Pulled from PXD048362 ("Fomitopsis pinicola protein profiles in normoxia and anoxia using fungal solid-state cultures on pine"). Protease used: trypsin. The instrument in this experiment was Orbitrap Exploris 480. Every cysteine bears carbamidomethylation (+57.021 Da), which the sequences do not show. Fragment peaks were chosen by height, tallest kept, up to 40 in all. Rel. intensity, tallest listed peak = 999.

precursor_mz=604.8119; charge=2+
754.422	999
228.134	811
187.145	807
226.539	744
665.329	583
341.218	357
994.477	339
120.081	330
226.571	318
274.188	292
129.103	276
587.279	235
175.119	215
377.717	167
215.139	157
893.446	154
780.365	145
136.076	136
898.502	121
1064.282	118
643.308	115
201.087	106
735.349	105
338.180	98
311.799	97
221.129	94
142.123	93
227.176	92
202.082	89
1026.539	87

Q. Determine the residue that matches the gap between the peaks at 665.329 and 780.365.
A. Gap 115.036: aspartate (D), residue mass 115.027.

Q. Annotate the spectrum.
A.
m/z 175.119: y1 +R
m/z 338.180: y2 +Y
m/z 665.329: y5 +PTE
m/z 780.365: y6 +D
m/z 893.446: y7 +I
m/z 994.477: y8 +T
m/z 215.139: b2 +TI
m/z 187.145: a2
m/z 136.076: imm Y

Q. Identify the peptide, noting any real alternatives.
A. TITIDPTEYR, probability 99%